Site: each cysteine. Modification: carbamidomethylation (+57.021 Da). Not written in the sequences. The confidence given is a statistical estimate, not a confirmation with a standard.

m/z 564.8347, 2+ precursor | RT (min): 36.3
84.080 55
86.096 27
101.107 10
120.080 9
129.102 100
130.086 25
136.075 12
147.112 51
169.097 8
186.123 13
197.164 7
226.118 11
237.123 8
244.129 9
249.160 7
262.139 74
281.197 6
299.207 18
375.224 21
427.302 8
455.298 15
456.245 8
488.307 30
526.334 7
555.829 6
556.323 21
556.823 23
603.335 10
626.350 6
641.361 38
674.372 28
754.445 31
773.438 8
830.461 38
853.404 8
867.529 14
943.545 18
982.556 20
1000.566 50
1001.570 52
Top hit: KGLGVADLLDK
Probability correct: 99%
PTMs: none
Molecular formula: C50H89N13O16
Calculated monoisotopic mass: 1127.6550 Da
Mass error: -0.2 ppm
Cleavages seen: 10 of 10
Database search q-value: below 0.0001
Protein: Translation initiation factor IF-2 (infB, A0AAJ3VBH2)
Fragment ions: {"immonium K-NH3": 84.08, "immonium L/I": 86.10, "a1": 101.11, "y1-H2O": 129.10, "y1-NH3": 130.09, "y1": 147.11, "b2-NH3": 169.10, "b2": 186.12, "y2-H2O": 244.13, "y2": 262.14, "b3-H2O": 281.20, "b3": 299.21, "y3": 375.22, "a5": 427.30, "b5": 455.30, "y4": 488.31, "b6": 526.33, "parent-H2O++": 555.83, "parent-NH3++": 556.32, "parent-NH3++ 13C": 556.82, "y5": 603.34, "b7": 641.36, "y6": 674.37, "b8": 754.45, "y7": 773.44, "y8": 830.46, "b9": 867.53, "y9": 943.55, "b10": 982.56, "y10": 1000.57, "y10 13C": 1001.57}

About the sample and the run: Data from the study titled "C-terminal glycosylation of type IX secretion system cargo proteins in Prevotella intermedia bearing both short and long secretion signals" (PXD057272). The specimen is from Prevotella intermedia ATCC 25611 = DSM 20706. The study characterises C-terminal glycosylation and signal cleavage of type IX secretion system cargo proteins in Prevotella intermedia, which carry short or long C-terminal signal domains. Membrane and outer membrane vesicle fractions were partially deglycosylated, separated by SDS-PAGE into gel segments and analysed by LC-MS/MS; culture fluid proteins below 10 kDa were analysed to locate cleavage sites. Conditions of this sample: strain: ATCC 25611; medium: brain-heart infusion and tryptic soy broth with hemin, vitamin K and cysteine; time: 24 h growth. Proteolysis was carried out with trypsin. The instrument was Orbitrap Fusion Lumos.